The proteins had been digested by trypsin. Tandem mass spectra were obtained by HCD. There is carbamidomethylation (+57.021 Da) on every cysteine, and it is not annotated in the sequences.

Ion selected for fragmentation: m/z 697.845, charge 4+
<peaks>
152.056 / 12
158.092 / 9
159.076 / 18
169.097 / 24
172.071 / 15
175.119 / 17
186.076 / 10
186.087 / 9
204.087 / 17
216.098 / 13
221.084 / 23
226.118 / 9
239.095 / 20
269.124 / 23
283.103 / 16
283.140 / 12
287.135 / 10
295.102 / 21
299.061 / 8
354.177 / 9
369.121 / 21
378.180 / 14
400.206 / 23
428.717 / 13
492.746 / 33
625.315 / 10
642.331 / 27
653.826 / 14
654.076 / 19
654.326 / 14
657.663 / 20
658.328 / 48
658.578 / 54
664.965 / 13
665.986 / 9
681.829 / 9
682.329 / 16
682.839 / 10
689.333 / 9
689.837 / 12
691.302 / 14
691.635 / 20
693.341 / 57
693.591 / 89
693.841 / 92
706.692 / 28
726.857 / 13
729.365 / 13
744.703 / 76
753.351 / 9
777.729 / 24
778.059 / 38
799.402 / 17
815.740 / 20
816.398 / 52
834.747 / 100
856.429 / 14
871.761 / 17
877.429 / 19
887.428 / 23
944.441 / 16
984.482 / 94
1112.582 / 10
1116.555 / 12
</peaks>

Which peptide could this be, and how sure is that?
GTQGNVNFGGRPQLPGSHPASSPAQGNR
Reliability: 99%

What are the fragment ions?
834.747 is y_25^3 | 984.482 is y_10 | 693.841 is p-17^4 M+1 | 693.591 is p-17^4 | 744.703 is y_22^3 | 693.341 is p-18^4 | 816.398 is y_8 | 658.328 is b_20^3 | 778.059 is y_23^3 M+1 | 492.746 is y_10^2 | 706.692 is y_21^3 | 642.331 is y_6 | 777.729 is y_23^3 | 169.097 is internal PA | 269.124 is b_3-18 | 887.428 is y_9 | 815.740 is y_24^3 | 657.663 is y_20^3 | 877.429 is y_26^3 | 159.076 is b_2 | 175.119 is y_1 | 172.071 is internal GN | 729.365 is y_7 | 1116.555 is y_22^2 | 287.135 is b_3 | 681.829 is y_14^2 | 158.092 is y_1-17 | 226.118 is internal PQ | 186.087 is internal QG | 354.177 is internal PAQG

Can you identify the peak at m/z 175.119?
mz=175.119; ion=y_1; description=the last residue (R), charge 1+